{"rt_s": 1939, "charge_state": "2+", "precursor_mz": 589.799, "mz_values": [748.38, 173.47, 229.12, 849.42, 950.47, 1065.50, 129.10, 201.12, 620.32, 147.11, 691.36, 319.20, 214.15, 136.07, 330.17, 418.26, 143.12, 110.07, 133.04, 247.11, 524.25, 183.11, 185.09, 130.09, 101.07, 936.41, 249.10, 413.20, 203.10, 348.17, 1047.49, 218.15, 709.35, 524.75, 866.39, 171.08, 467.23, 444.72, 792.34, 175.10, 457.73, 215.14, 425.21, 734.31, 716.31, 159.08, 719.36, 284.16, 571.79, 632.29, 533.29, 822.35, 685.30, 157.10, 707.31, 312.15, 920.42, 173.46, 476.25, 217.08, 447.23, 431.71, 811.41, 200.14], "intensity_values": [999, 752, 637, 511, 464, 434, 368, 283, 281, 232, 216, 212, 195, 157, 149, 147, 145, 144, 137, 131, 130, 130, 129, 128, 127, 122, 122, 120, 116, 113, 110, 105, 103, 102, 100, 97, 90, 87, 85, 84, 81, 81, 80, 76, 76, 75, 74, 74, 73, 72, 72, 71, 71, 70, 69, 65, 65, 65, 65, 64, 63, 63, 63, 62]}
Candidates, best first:
* IDTTGASDVTAK (prob. 0.99)
Molecular formula: C48H83N13O21
Theoretical neutral mass: 1177.5826 Da
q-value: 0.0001
Taxon: Labeo rohita
Measured neutral mass: 1177.583 Da
Peaks accounted for: 748.38 y8; 229.12 b2; 849.42 y9; 950.47 y10; 1065.50 y11; 129.10 y1-H2O; 201.12 a2; 620.32 y6; 147.11 y1; 691.36 y7; 319.20 y3; 330.17 b3; 418.26 y4; 524.25 y11-H2O 2+; 185.09 internal TT-H2O; 130.09 y1-NH3; 413.20 b4-H2O; 203.10 internal TT; 1047.49 y11-H2O; 218.15 y2; 524.75 y11-NH3 2+; 467.23 y10-NH3 2+; 425.21 y9 2+; 159.08 internal TG; 533.29 y5; 312.15 b3-H2O; 217.08 internal DT; 200.14 y2-H2O

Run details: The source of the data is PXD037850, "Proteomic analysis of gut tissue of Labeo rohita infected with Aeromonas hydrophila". Species of origin: Labeo rohita. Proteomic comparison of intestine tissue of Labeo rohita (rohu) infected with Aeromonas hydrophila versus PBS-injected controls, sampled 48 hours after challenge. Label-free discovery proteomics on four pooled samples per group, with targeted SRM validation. Experimental condition: material: intestine tissue; treatment: vehicle (PBS injection); time: 48 hours post infection. The enzyme used for digestion was trypsin. Mass spectrometer: Orbitrap Fusion. Fragmentation method: HCD.